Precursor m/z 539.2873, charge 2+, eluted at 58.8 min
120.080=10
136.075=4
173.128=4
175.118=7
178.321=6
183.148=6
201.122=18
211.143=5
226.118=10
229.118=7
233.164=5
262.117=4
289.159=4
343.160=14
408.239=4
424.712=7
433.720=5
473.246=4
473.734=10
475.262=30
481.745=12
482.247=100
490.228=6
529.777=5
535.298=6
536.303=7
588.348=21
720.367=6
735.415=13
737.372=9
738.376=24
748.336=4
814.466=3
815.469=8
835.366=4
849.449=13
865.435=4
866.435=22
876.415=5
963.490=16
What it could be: {"DLNFIGTAAR": 0.99}
Modified residues: none
Formula: C47H76N14O15
Matched intensity: 31%
Neutral mass: 1076.560 Da
Stretches of unproven order: D1-L2, G6-A9
Ions assigned:
120.080=10 <immonium F>
136.075=4 <?>
173.128=4 <?>
175.118=7 <y1>
178.321=6 <?>
183.148=6 <?>
201.122=18 <a2>
211.143=5 <?>
226.118=10 <?>
229.118=7 <b2>
233.164=5 <?>
262.117=4 <?>
289.159=4 <?>
343.160=14 <b3>
408.239=4 <?>
424.712=7 <?>
433.720=5 <?>
473.246=4 <?>
473.734=10 <?>
475.262=30 <y5>
481.745=12 <?>
482.247=100 <?>
490.228=6 <b4>
529.777=5 <?>
535.298=6 <?>
536.303=7 <?>
588.348=21 <y6>
720.367=6 <?>
735.415=13 <y7>
737.372=9 <?>
738.376=24 <?>
748.336=4 <?>
814.466=3 <?>
815.469=8 <?>
835.366=4 <?>
849.449=13 <y8>
865.435=4 <?>
866.435=22 <?>
876.415=5 <?>
963.490=16 <?>

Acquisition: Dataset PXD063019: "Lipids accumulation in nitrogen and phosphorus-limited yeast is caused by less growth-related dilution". The study's record names Yarrowia lipolytica and Rhodotorula toruloides. Experimental condition: strain: IFO0880; material: cells; method: label-free data-dependent acquisition, Orbitrap Fusion Lumos. Digestion of the proteins employed trypsin. Fragmentation was carried out by HCD.